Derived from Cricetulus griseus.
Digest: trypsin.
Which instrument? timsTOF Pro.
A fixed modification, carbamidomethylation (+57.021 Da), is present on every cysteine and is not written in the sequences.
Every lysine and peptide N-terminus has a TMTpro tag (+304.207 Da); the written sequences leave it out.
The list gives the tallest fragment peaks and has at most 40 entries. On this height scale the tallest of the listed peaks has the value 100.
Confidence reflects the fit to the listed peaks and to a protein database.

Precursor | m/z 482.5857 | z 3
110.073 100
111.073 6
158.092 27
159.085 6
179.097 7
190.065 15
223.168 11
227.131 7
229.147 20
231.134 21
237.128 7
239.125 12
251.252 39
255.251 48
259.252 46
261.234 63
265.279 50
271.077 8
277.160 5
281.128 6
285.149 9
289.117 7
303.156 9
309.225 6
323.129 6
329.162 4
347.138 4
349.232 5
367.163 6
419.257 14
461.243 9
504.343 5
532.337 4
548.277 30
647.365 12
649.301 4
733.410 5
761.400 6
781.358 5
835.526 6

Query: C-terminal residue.
Arginine, written R.

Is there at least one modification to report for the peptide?
Negative.

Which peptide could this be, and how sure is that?
NIDNHSAAGSR - 99%

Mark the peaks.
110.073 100 immonium H
111.073 6 ?
158.092 27 y1-NH3
159.085 6 ?
179.097 7 ?
190.065 15 ?
223.168 11 ?
227.131 7 ?
229.147 20 ?
231.134 21 ?
237.128 7 ?
239.125 12 ?
251.252 39 ?
255.251 48 ?
259.252 46 ?
261.234 63 ?
265.279 50 ?
271.077 8 ?
277.160 5 ?
281.128 6 ?
285.149 9 ?
289.117 7 ?
303.156 9 ?
309.225 6 ?
323.129 6 ?
329.162 4 ?
347.138 4 ?
349.232 5 ?
367.163 6 ?
419.257 14 b1
461.243 9 y5
504.343 5 a2
532.337 4 b2
548.277 30 y6
647.365 12 b3
649.301 4 ?
733.410 5 a4
761.400 6 b4
781.358 5 y8-H2O
835.526 6 ?

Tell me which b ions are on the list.
b1, b2, b3 and b4.